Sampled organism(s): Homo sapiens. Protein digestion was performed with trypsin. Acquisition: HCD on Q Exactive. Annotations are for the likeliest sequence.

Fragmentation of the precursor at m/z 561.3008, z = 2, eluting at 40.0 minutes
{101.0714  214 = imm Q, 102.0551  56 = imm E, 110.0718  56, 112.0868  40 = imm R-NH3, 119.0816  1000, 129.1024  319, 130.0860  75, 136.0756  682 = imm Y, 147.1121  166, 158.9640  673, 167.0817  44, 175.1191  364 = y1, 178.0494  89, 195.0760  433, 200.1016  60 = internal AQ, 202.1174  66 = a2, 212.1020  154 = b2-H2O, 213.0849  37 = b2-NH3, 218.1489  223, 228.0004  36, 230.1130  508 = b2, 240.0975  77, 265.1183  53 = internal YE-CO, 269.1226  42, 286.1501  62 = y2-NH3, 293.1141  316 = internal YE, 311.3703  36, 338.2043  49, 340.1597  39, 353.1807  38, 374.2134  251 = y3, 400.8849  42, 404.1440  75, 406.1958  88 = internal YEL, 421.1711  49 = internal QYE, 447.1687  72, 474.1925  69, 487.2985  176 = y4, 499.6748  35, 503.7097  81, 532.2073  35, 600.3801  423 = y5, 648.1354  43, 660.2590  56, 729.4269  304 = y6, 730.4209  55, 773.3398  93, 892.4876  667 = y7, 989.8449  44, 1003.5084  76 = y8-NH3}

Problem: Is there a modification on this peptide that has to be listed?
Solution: No reportable modification.

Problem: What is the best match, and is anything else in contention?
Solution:
#1 TQYELIAQR	confident, 99%

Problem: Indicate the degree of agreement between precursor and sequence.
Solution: The m/z should be 561.3011 in theory, so the error is -0.6 ppm.